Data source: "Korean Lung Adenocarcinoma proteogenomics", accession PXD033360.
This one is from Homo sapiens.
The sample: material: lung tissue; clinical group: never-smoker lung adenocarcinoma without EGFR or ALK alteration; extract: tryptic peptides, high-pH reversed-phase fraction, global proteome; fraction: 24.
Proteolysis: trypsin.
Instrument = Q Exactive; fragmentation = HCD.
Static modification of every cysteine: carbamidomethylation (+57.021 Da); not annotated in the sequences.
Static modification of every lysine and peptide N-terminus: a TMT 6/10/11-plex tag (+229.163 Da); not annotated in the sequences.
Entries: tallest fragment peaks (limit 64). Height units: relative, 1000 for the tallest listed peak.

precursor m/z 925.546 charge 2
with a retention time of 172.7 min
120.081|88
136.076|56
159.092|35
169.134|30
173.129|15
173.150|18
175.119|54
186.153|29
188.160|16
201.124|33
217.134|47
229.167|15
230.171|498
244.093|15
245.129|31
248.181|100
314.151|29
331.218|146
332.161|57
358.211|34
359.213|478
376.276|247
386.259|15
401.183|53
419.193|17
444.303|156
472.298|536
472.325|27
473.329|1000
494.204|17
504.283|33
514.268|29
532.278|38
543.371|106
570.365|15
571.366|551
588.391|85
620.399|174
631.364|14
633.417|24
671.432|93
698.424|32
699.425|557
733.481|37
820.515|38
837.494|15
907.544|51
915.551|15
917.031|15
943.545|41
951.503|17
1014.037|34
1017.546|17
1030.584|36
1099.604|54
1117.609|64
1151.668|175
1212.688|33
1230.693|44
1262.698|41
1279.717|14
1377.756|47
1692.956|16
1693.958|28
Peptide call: ELVQPFSSLFPK (very high, 99%)
PTMs: only the fixed ones | Calculated mass: 1849.0755 Da | Explained intensity: 87% | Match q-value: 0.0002 | From protein: Dipeptidyl peptidase 9 (DPP9, Q86TI2) | Residues: 337-348 | Precursor neutral mass: 1849.077 Da
Ions assigned: 120.081: F immonium | 173.129: internal SL-CO | 201.124: internal SL | 217.134: internal PF-CO | 230.171: tag ion | 245.129: internal PF | 314.151: internal PFS-H2O | 331.218: a1 | 332.161: internal PFS | 358.211: internal LFP | 359.213: b1 | 376.276: y1 | 419.193: internal PFSS | 444.303: a2 | 472.298: b2 | 473.329: y2 | 532.278: internal PFSSL | 543.371: a3 | 571.366: b3 | 620.399: y3 | 631.364: y9-H2O^2+ | 671.432: a4 | 699.425: b4 | 733.481: y4 | 820.515: y5 | 907.544: y6 | 915.551: a6 | 917.031: parent-NH3^2+ | 943.545: b6 | 1030.584: b7 | 1099.604: b8-H2O | 1117.609: b8 | 1151.668: y8 | 1212.688: b9-H2O | 1230.693: b9 | 1262.698: y9-NH3 | 1279.717: y9 | 1377.756: b10